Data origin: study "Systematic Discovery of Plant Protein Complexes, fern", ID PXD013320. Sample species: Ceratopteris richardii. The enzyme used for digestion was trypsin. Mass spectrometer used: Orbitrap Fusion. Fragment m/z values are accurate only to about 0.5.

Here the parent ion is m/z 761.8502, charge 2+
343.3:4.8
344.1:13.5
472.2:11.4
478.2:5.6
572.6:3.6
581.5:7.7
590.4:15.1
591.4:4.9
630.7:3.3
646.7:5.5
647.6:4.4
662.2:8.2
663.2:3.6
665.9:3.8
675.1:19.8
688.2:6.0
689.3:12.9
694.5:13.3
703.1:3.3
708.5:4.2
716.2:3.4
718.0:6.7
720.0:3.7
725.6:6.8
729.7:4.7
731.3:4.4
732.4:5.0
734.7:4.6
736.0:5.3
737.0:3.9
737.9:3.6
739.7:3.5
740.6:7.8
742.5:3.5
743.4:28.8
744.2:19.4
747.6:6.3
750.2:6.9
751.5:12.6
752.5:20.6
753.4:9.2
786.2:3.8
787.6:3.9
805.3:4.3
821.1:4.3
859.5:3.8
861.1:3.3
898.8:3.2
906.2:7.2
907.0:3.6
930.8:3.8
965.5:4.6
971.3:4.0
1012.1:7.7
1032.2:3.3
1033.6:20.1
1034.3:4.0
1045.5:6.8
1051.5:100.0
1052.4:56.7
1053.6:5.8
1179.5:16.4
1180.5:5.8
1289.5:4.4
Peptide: DDIQPYEALDESK
Match probability: 0.99
PTMs: none; Monoisotopic mass: 1521.6835 Da; Precursor mass error: +1.6 ppm; Explained intensity: 42%; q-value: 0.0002; Source protein: NAD-dependent epimerase/dehydratase domain-containing protein (KP509_32G073400, A0A8T2QW73); Residues: 147-159; Measured neutral mass: 1521.686 Da; Order taken from the database: D1-I3, P5-Y6, A8-L9, D10-E11, S12-K13
Assigned peaks:
343.3:4.8 <?>
344.1:13.5 <b3>
472.2:11.4 <b4>
478.2:5.6 <y4>
572.6:3.6 <?>
581.5:7.7 <?>
590.4:15.1 <y10^2>
591.4:4.9 <?>
630.7:3.3 <?>
646.7:5.5 <?>
647.6:4.4 <?>
662.2:8.2 <y6>
663.2:3.6 <y6+i>
665.9:3.8 <?>
675.1:19.8 <?>
688.2:6.0 <?>
689.3:12.9 <?>
694.5:13.3 <?>
703.1:3.3 <?>
708.5:4.2 <?>
716.2:3.4 <?>
718.0:6.7 <?>
720.0:3.7 <?>
725.6:6.8 <?>
729.7:4.7 <?>
731.3:4.4 <?>
732.4:5.0 <b6>
734.7:4.6 <?>
736.0:5.3 <?>
737.0:3.9 <?>
737.9:3.6 <?>
739.7:3.5 <?>
740.6:7.8 <?>
742.5:3.5 <?>
743.4:28.8 <?>
744.2:19.4 <?>
747.6:6.3 <?>
750.2:6.9 <?>
751.5:12.6 <?>
752.5:20.6 <?>
753.4:9.2 <?>
786.2:3.8 <?>
787.6:3.9 <?>
805.3:4.3 <?>
821.1:4.3 <?>
859.5:3.8 <?>
861.1:3.3 <?>
898.8:3.2 <?>
906.2:7.2 <?>
907.0:3.6 <?>
930.8:3.8 <?>
965.5:4.6 <?>
971.3:4.0 <?>
1012.1:7.7 <?>
1032.2:3.3 <?>
1033.6:20.1 <?>
1034.3:4.0 <?>
1045.5:6.8 <b9>
1051.5:100.0 <y9>
1052.4:56.7 <y9+i>
1053.6:5.8 <?>
1179.5:16.4 <y10>
1180.5:5.8 <y10+i>
1289.5:4.4 <b11>